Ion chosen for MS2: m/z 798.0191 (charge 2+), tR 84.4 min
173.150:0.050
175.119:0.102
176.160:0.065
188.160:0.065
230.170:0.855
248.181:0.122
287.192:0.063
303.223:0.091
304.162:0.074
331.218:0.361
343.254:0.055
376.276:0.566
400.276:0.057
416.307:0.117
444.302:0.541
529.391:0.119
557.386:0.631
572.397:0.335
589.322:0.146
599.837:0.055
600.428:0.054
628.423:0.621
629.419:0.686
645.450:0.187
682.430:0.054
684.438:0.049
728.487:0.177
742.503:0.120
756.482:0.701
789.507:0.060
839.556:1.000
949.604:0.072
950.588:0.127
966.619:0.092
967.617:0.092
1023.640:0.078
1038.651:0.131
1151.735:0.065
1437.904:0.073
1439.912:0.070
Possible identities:
  [TMT6plex]-TLLAQPLGPVK[TMT6plex]	99%
Modified residues: a TMT 6/10/11-plex tag on the N-terminus and a TMT 6/10/11-plex tag on K11
Elemental formula: C69[13C]8H133N15[15N]2O18
Monoisotopic mass: 1594.0224 Da
Explained intensity: 85%
Cleavages seen: 9 of 10
Observed mass: 1594.024 Da
Order not fixed by the main ion series: P9-V10
Assignments: y(6) at 839.556, whole tag at 230.170, b(5) at 756.482, y(4) at 629.419, b(3) at 557.386, b(4) at 628.423, y(1) at 376.276, b(2) at 444.302, b(1) at 331.218, y(3) at 572.397, a(5) at 728.487, y(8) at 1038.651, y(7)-NH3 at 950.588, y(5) at 742.503, a(3) at 529.391, a(2) at 416.307, y(7) at 967.617, b(7) at 966.619, a(1) at 303.223, b(8) at 1023.640, y(9) at 1151.735, parent-NH3^2+ at 789.507, a(4) at 600.428

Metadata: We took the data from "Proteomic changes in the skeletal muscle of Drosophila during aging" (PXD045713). Sample: Drosophila melanogaster. Sample conditions: run type: fraction series; strain: w1118; material: thorax (skeletal muscle), male; mixed conditions: age 1 week and 8 weeks; fraction: 15. The peptides result from digestion with trypsin. Acquisition details: instrument Orbitrap Fusion, fragmentation HCD.